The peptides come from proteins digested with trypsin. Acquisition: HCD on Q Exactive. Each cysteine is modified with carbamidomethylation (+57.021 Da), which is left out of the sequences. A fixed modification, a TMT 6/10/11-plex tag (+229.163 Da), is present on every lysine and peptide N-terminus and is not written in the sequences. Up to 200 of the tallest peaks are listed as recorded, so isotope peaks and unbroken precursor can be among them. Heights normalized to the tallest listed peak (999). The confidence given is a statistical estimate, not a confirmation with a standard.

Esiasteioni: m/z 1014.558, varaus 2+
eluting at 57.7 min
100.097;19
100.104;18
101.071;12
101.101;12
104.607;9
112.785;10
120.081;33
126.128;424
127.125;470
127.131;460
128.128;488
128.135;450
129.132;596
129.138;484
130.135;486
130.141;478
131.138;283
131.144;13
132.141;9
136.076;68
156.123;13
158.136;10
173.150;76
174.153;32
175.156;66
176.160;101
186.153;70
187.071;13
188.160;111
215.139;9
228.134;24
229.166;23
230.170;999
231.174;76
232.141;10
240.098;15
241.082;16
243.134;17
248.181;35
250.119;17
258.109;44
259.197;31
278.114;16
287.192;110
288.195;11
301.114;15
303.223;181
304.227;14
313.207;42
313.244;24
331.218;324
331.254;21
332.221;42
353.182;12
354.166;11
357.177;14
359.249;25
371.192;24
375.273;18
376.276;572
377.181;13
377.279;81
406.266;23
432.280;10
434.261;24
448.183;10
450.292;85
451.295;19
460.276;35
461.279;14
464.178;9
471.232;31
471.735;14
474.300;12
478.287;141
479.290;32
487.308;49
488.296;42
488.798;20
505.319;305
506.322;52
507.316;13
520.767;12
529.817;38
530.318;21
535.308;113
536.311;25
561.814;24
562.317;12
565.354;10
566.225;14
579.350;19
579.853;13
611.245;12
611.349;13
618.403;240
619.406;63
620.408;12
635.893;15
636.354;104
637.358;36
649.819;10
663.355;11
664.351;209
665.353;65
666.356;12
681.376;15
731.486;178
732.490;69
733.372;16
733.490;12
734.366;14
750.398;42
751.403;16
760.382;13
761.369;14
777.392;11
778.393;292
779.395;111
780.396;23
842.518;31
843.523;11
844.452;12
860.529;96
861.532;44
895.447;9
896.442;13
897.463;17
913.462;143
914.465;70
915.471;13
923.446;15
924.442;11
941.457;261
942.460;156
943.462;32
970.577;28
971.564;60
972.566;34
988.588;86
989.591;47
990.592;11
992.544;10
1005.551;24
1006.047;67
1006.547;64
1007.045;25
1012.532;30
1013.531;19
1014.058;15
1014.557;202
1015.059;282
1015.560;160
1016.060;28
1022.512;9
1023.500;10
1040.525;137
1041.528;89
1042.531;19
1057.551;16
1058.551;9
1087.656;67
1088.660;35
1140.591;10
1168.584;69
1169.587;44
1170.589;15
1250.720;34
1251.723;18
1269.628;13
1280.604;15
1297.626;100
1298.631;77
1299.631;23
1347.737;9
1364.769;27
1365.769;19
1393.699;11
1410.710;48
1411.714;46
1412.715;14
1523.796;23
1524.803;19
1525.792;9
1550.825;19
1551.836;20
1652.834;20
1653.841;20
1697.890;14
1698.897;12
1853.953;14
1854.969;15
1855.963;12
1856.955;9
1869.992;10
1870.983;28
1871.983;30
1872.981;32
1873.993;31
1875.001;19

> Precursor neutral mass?
Neutral mass = 2 × (m/z − 1.00728) = 2027.101 Da.

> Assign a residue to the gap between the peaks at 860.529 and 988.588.
They sit 128.059 apart, and that matches glutamine (Q) (residue mass 128.059).

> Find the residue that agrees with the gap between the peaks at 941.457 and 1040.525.
The gap comes to 99.068. The residue that fits is valine (V), residue mass 99.068.

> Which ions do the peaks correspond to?
- 101.071: immonium Q
- 120.081: immonium F
- 126.128: reporter
- 127.125: reporter
- 127.131: reporter
- 128.128: reporter
- 128.135: reporter
- 129.132: reporter
- 129.138: reporter
- 130.135: reporter
- 130.141: reporter
- 131.138: reporter
- 131.144: reporter
- 132.141: reporter 13C
- 136.076: immonium Y
- 187.071: GE internal
- 215.139: EL-CO internal
- 228.134: VQ internal
- 230.170: whole tag
- 231.174: whole tag 13C
- 240.098: QE-H2O internal
- 243.134: EL internal
- 250.119: NY-CO internal
- 258.109: QE internal
- 278.114: NY internal
- 301.114: GEN internal
- 303.223: a1
- 304.227: a1 13C
- 331.218: b1
- 332.221: b1 13C
- 353.182: QEL-H2O internal
- 357.177: VQE internal
- 359.249: y1-NH3
- 371.192: QEL internal
- 376.276: y1
- 377.181: NYV internal
- 377.279: y1 13C
- 448.183: FGEN internal
- 450.292: a2
- 451.295: a2 13C
- 460.276: b2-H2O
- 461.279: b2-H2O 13C
- 464.178: GENY internal
- 478.287: b2
- 479.290: b2 13C
- 487.308: y2-H2O
- 488.296: y2-NH3
- 505.319: y2
- 506.322: y2 13C
- 507.316: a3
- 535.308: b3
- 536.311: b3 13C
- 618.403: y3
- 619.406: y3 13C
- 620.408: y3 13C2
- 636.354: a4
- 637.358: a4 13C
- 664.351: b4
- 665.353: b4 13C
- 666.356: b4 13C2
- 731.486: y4
- 732.490: y4 13C
- 733.490: y4 13C2
- 750.398: a5
- 751.403: a5 13C
- 760.382: b5-H2O
- 761.369: b5-NH3
- 778.393: b5
- 779.395: b5 13C
- 780.396: b5 13C2
- 842.518: y5-H2O
- 843.523: y5-H2O 13C
- 860.529: y5
- 861.532: y5 13C
- 913.462: a6
- 914.465: a6 13C
- 915.471: a6 13C2
- 923.446: b6-H2O
- 924.442: b6-H2O 13C
- 941.457: b6
- 942.460: b6 13C
- 943.462: b6 13C2
- 970.577: y6-H2O
- 971.564: y6-NH3
- 972.566: y6-NH3 13C
- 988.588: y6
- 989.591: y6 13C
- 990.592: y6 13C2
- 1005.551: prec-H2O 2+
- 1006.047: prec-NH3 2+
- 1006.547: prec-NH3 2+ 13C
- 1007.045: prec-NH3 2+ 13C2
- 1012.532: a7
- 1013.531: a7 13C
- 1014.557: prec 2+
- 1015.059: prec 2+ 13C
- 1015.560: prec 2+ 13C2
- 1016.060: prec 2+ 13C3
- 1022.512: b7-H2O
- 1023.500: b7-NH3
- 1040.525: b7
- 1041.528: b7 13C
- 1042.531: b7 13C2
- 1087.656: y7
- 1088.660: y7 13C
- 1140.591: a8
- 1168.584: b8
- 1169.587: b8 13C
- 1170.589: b8 13C2
- 1250.720: y8
- 1251.723: y8 13C
- 1269.628: a9
- 1280.604: b9-NH3
- 1297.626: b9
- 1298.631: b9 13C
- 1299.631: b9 13C2
- 1347.737: y9-NH3
- 1364.769: y9
- 1365.769: y9 13C
- 1410.710: b10
- 1411.714: b10 13C
- 1412.715: b10 13C2
- 1523.796: b11
- 1524.803: b11 13C
- 1550.825: y11
- 1551.836: y11 13C
- 1652.834: b12
- 1653.841: b12 13C
- 1697.890: y12
- 1698.897: y12 13C

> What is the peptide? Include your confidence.
  TFGENYVQELLEK (0.99)

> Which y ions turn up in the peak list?
y1, y2, y3, y4, y5, y6, y7, y8, y9, y11 and y12.